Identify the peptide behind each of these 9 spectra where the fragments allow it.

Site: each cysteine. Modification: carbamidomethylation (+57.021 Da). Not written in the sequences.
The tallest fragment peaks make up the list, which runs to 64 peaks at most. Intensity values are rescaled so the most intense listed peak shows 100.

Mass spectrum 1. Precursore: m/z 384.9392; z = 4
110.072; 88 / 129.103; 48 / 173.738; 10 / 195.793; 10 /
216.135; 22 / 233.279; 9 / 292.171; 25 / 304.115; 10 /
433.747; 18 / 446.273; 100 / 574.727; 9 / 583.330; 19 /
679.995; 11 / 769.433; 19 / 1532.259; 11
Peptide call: KSKS(+79.97)CPSVHGTLR
Estimated confidence: 80%
Could also be: KS(+79.97)KSCPSVHGTLR 10%
Too few site-determining ions to place the modification firmly.
Source protein: START domain-containing protein (A0A913YAM3)
Protein positions: 14-26
Explained peaks (best match): y4+ = 446.273, y5+ = 583.330, y5++ = 292.171, y7+ = 769.433, y8++ = 433.747, b2+ = 216.135, imm(H) = 110.072

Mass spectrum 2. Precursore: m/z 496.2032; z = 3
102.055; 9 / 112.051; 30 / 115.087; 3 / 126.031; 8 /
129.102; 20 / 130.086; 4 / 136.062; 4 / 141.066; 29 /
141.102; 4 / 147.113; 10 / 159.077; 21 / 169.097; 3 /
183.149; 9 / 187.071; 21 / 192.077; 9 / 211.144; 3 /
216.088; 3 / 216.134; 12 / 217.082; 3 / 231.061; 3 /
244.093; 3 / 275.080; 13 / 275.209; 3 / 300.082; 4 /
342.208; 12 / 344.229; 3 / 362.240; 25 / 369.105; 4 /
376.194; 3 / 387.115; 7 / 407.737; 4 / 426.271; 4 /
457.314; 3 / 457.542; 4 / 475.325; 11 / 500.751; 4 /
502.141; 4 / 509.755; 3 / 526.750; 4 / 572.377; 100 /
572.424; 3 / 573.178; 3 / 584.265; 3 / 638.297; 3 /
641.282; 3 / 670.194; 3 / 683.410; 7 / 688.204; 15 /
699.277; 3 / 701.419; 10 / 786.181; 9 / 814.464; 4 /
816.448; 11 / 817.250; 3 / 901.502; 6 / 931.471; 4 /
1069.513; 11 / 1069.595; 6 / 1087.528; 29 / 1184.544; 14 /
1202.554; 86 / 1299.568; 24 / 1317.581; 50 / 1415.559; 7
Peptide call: ADDSS(+79.97)DDEPLSKK
Estimated confidence: 70%
Could also be: ADDS(+79.97)SDDEPLSKK 30%
Too few site-determining ions to place the modification firmly.
Source protein: DEK-C domain-containing protein (A0A913Y948)
Protein positions: 347-359
Explained peaks (best match): y1+ = 147.113, y2+ = 275.209, y3+ = 362.240, y4+ = 475.325, y5+ = 572.377, y6+ = 701.419, y7+ = 816.448, y8+ = 931.471, y12+ = 1415.559, b2+ = 187.071, b7+ = 786.181, y1-H2O+ = 129.102, y1-NH3+ = 130.086, y3-H2O+ = 344.229, y4-H2O+ = 457.314, y6-H2O+ = 683.410, y6-H2O++ = 342.208, y9-H3PO4++ = 500.751, y10-H3PO4+ = 1087.528, y11-H3PO4+ = 1202.554, y12-H3PO4+ = 1317.581, y12-H2O++ = 699.277, b6-H3PO4+ = 573.178, b7-H3PO4+ = 688.204, b8-H3PO4+ = 817.250, a2+ = 159.077, internal PL-CO = 183.149, internal PL = 211.144, internal SK = 216.134, internal DD = 231.061, internal PLSK = 426.271, imm(E) = 102.055

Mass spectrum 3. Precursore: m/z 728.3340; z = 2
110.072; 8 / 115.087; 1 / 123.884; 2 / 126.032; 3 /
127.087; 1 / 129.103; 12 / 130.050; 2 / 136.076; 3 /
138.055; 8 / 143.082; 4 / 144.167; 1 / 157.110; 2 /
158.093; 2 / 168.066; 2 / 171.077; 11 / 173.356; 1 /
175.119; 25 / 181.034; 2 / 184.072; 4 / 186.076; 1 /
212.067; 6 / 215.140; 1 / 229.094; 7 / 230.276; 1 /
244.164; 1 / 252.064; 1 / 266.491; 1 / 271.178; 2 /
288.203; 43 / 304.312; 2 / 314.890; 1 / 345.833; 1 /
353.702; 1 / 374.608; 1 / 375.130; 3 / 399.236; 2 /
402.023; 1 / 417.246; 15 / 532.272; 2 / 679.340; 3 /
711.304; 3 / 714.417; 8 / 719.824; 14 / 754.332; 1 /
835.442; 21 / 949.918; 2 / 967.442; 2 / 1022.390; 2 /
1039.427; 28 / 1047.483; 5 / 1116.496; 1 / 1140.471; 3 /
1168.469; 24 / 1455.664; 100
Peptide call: NNYNDRFDEIR
Estimated confidence: 99%
Could also be: none
Molecular formula: C61H90N20O22
Source protein: 60S ribosomal protein L7a (A0A913YCB9)
Protein positions: 247-257
Explained peaks: y1+ = 175.119, y2+ = 288.203, y3+ = 417.246, y4+ = 532.272, y5+ = 679.340, y6+ = 835.442, b2+ = 229.094, b8+ = 1039.427, b9+ = 1168.469, y1-H2O+ = 157.110, y1-NH3+ = 158.093, y2-NH3+ = 271.178, y3-H2O+ = 399.236, y8-NH3+ = 1047.483, b2-NH3+ = 212.067, b3-NH3+ = 375.130, b8-NH3+ = 1022.390, a9+ = 1140.471, precursor-NH3++ = 719.824, precursor+ = 1455.664, imm(Y) = 136.076

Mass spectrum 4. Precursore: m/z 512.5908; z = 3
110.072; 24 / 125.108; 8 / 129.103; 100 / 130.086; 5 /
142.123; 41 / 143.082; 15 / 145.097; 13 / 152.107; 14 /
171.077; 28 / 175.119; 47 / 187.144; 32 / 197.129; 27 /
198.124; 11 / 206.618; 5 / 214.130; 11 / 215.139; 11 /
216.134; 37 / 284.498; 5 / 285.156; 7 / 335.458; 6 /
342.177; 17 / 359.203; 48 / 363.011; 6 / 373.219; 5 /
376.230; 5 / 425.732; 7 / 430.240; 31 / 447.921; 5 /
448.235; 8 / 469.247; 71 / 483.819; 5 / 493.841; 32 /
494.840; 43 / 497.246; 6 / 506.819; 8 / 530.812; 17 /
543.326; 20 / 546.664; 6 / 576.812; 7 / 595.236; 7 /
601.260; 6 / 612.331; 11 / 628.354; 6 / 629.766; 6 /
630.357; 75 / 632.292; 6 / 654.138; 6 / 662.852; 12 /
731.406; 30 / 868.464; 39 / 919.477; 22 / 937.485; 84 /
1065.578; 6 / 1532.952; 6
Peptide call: LTASKS(+79.97)HTSLAPSR
Estimated confidence: 95%
Could also be: none
Molecular formula: C61H107N20O24P
Source protein: Uncharacterized protein (A0A913YIU0)
Protein positions: 258-271
Explained peaks: y1+ = 175.119, y3+ = 359.203, y4+ = 430.240, y5+ = 543.326, y6+ = 630.357, y7+ = 731.406, y8+ = 868.464, b2+ = 215.139, y3-NH3+ = 342.177, y4-H2O++ = 206.618, y8-H2O++ = 425.732, y9-H3PO4+ = 937.485, y9-H3PO4++ = 469.247, y10-H3PO4+ = 1065.578, y11-H3PO4++ = 576.812, y12-H3PO4++ = 612.331, y13-H3PO4++ = 662.852, b2-H2O+ = 197.129, b9-H3PO4++ = 448.235, a2+ = 187.144, internal SK-H2O = 198.124, internal SK = 216.134, imm(H) = 110.072

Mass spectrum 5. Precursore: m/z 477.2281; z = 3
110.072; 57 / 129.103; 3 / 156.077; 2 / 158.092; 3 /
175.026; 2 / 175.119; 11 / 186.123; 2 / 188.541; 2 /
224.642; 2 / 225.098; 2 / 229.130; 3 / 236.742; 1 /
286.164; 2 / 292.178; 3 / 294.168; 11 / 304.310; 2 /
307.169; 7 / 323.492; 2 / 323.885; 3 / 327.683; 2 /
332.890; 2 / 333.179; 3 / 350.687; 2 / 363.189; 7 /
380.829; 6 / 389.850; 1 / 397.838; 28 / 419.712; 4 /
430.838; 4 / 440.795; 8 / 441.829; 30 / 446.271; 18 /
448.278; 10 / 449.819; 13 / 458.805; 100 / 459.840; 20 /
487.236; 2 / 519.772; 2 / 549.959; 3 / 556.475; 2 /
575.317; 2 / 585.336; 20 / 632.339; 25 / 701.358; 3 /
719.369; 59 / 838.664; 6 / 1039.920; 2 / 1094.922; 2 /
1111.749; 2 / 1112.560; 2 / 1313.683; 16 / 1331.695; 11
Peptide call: RHS(+79.97)LHSGESLAR
Estimated confidence: 98%
Could also be: none
Molecular formula: C55H93N22O21P
Source protein: Ubiquitin-protein ligase E3A N-terminal zinc-binding domain-containing protein (A0A913XKD4)
Protein positions: 30-41
Explained peaks: y1+ = 175.119, y4+ = 446.271, y5+ = 575.317, y6+ = 632.339, y7+ = 719.369, b2+ = 294.168, y1-NH3+ = 158.092, y2-NH3+ = 229.130, y7-H2O+ = 701.358, y8-H2O++ = 419.712, y10-H3PO4++ = 519.772, b3-H3PO4+ = 363.189, b5-H3PO4++ = 307.169, b6-H3PO4++ = 350.687, b9-H3PO4++ = 487.236, internal HS = 225.098, imm(H) = 110.072

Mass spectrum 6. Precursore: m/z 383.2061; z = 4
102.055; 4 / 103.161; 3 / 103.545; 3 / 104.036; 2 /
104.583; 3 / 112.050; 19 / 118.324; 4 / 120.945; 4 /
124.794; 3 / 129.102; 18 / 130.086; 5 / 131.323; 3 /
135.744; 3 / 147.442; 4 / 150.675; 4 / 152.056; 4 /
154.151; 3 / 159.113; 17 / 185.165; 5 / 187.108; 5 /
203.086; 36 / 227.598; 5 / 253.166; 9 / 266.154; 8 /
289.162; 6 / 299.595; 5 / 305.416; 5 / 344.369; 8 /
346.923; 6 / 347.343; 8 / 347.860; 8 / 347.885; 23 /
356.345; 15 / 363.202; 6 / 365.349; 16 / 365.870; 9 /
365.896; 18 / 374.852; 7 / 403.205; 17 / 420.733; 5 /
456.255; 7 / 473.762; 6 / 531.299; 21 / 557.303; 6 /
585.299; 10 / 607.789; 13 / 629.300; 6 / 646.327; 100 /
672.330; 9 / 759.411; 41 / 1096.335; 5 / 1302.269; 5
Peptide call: IREGESVIDKNNR
Estimated confidence: 99%
Could also be: none
Molecular formula: C62H108N22O23
Source protein: Uncharacterized protein (A0A913XQA7)
Protein positions: 1396-1408
Explained peaks: y2+ = 289.162, y3+ = 403.205, y4+ = 531.299, y4++ = 266.154, y5+ = 646.327, y6+ = 759.411, b4+ = 456.255, b5+ = 585.299, b6+ = 672.330, y5-NH3+ = 629.300, y7-H2O++ = 420.733, b2-NH3+ = 253.166, a5+ = 557.303, internal SV-CO = 159.113, internal SV = 187.108, imm(E) = 102.055

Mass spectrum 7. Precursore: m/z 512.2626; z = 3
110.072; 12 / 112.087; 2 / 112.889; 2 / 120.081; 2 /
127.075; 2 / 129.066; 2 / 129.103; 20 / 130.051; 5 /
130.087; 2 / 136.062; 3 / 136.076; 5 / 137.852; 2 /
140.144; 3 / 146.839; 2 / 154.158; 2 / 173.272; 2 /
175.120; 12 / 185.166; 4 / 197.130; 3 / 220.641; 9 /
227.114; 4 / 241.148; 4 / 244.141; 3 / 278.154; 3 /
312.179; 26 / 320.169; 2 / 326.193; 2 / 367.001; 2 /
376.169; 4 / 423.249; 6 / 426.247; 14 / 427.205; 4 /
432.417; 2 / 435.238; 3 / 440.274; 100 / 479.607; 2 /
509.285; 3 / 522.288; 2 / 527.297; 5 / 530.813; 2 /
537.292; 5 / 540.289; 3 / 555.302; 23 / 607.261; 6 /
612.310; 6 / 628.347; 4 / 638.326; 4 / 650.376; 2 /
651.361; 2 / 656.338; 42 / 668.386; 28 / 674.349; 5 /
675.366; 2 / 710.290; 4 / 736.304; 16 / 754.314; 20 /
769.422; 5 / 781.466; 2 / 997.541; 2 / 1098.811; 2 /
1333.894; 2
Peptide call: SRS(+79.97)LTEILDHRK
Estimated confidence: 98%
Could also be: none
Molecular formula: C61H108N21O23P
Source protein: CAP-Gly domain-containing protein (A0A913XCV4)
Protein positions: 359-370
Explained peaks: y3+ = 440.274, y3++ = 220.641, y4+ = 555.302, y4++ = 278.154, y5+ = 668.386, y6+ = 781.466, b2+ = 244.141, b6+ = 754.314, y1-H2O+ = 129.103, y1-NH3+ = 130.087, y3-NH3+ = 423.249, y4-H2O+ = 537.292, y5-H2O+ = 650.376, y5-NH3+ = 651.361, b2-NH3+ = 227.114, b4-H3PO4+ = 426.247, b5-H3PO4+ = 527.297, b5-H2O+ = 607.261, b6-H3PO4+ = 656.338, b6-H2O+ = 736.304, b7-H3PO4+ = 769.422, b9-H3PO4+ = 997.541, precursor-H3PO4+++ = 479.607, imm(H) = 110.072, imm(R-NH3) = 112.087

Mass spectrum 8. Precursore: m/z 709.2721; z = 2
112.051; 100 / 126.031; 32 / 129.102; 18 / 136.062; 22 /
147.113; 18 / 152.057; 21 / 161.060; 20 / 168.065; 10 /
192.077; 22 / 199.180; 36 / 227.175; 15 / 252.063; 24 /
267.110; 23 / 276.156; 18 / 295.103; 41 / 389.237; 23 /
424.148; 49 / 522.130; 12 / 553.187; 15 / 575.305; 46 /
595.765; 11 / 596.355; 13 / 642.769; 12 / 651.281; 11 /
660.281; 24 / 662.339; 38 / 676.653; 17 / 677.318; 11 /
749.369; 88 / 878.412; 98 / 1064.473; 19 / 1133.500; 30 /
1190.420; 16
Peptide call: EGS(+79.97)GEESSGELEK
Estimated confidence: 99%
Could also be: none
Molecular formula: C52H85N14O30P
Source protein: SCP domain-containing protein (A0A913XJ03)
Protein positions: 3079-3091
Explained peaks: y1+ = 147.113, y2+ = 276.156, y3+ = 389.237, y5+ = 575.305, y6+ = 662.339, y7+ = 749.369, y8+ = 878.412, y10+ = 1064.473, y1-H2O+ = 129.102, y11-H3PO4+ = 1133.500, y12-H3PO4++ = 595.765, b5-H2O+ = 522.130, precursor-H3PO4++ = 660.281

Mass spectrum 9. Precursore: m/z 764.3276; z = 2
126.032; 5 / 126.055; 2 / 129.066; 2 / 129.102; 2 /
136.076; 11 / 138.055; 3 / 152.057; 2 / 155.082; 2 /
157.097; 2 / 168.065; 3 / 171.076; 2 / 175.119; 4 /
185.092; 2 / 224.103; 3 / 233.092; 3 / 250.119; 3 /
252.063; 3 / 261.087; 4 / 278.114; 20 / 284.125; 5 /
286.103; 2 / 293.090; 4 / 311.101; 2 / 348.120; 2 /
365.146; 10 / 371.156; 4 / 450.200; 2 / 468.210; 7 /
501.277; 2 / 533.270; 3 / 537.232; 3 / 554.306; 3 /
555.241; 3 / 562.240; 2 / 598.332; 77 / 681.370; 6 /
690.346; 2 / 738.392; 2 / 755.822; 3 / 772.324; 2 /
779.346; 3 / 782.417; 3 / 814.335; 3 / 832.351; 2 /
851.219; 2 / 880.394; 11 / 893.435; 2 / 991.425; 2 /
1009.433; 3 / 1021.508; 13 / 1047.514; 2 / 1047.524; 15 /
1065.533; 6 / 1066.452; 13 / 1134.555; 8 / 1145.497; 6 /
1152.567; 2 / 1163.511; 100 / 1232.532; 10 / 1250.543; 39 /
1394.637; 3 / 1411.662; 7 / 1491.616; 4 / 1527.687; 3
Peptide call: YNSPGETT(+79.97)PPTQR
Estimated confidence: 99%
Could also be: none
Molecular formula: C61H95N18O26P
Source protein: RH2 domain-containing protein (A0A913WR17)
Protein positions: 387-399
Explained peaks: y1+ = 175.119, y4+ = 501.277, y5+ = 598.332, y6+ = 779.346, y7+ = 880.394, y8+ = 1009.433, y9+ = 1066.452, y10+ = 1163.511, y11+ = 1250.543, b2+ = 278.114, b3+ = 365.146, y6-H3PO4+ = 681.370, y7-H3PO4+ = 782.417, y8-H2O+ = 991.425, y10-H3PO4+ = 1065.533, y10-H2O+ = 1145.497, y10-H3PO4++ = 533.270, y11-H3PO4+ = 1152.567, y11-H2O+ = 1232.532, b2-NH3+ = 261.087, b3-NH3+ = 348.120, b8-H3PO4+ = 832.351, a2+ = 250.119, precursor-NH3++ = 755.822, internal PG = 155.082, internal SP-CO = 157.097, internal SP = 185.092, internal PGE = 284.125, internal SPGE = 371.156, imm(Y) = 136.076

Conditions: The sample analysed here came from Exaiptasia diaphana. The proteins underwent trypsin digestion. Note that fragments of known charge are reported as if singly charged.